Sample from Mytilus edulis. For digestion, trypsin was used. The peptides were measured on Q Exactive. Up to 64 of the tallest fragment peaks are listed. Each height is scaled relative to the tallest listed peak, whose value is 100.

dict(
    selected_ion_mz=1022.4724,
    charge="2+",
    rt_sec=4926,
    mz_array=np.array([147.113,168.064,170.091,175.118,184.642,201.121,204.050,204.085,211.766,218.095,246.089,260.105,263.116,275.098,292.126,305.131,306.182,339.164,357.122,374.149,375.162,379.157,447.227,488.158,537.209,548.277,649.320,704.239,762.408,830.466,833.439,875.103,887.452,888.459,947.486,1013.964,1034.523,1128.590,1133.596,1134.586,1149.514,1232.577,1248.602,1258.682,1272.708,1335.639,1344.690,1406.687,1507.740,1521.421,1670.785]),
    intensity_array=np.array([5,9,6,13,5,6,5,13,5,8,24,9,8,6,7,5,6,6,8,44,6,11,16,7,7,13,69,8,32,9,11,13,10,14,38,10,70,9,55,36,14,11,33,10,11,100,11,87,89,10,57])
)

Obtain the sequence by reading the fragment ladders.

With a charge of 2+, the precursor at m/z 1022.4724 amounts to 2042.930 Da as a neutral molecule.

y ladder (C-terminus first), start = water + proton (19.018):
y1 175.118: +156.100 = R
y? 447.227: +272.109 = residues not identified by this step
y? 548.277: +101.050 = T
y? 649.320: +101.043 = T
y? 762.408: +113.088 = L/I
y? 833.439: +71.031 = A
y? 947.486: +114.047 = N
y? 1034.523: +87.037 = S
y? 1133.596: +99.073 = V
y? 1335.639: +202.043 = a gap that fits D + S (order open)
y? 1406.687: +71.048 = A
y? 1507.740: +101.053 = T
y? 1670.785: +163.045 = Y
What is left from the last y ion to MH+: 373.15 = residues not identified by this step

With a proton (1.007) as the starting point, the b ladder from the N-terminus reads:
b2 246.089: +245.082 = a gap that fits M + N (order open)
b3 374.149: +128.060 = Q
b4 537.209: +163.060 = Y

Combined: <gap 245.082>QYTA<gap 202.043>VSNALTT<gap 272.109>R. These steps give only the mass of each gap. Any L could be I.

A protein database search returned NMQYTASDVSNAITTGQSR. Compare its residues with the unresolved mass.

245.082 = NM (calculated 245.083)
202.043 = SD (calculated 202.059)
272.109 = GQS (calculated 272.112)
Calculated mass 2042.933 Da; observed 2042.930 Da.

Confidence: firm
Explained peaks:
175.12: y1
218.10: a2
246.09: b2
260.11: int(MQ)
292.13: int(QY)
357.12: b3-NH3
374.15: b3
447.23: y4
537.21: b4
548.28: y5
649.32: y6
762.41: y7
833.44: y8
947.49: y9
1013.96: precursor-NH3++
1034.52: y10
1133.60: y11
1248.60: y12
1335.64: y13
1406.69: y14
1507.74: y15
1670.79: y16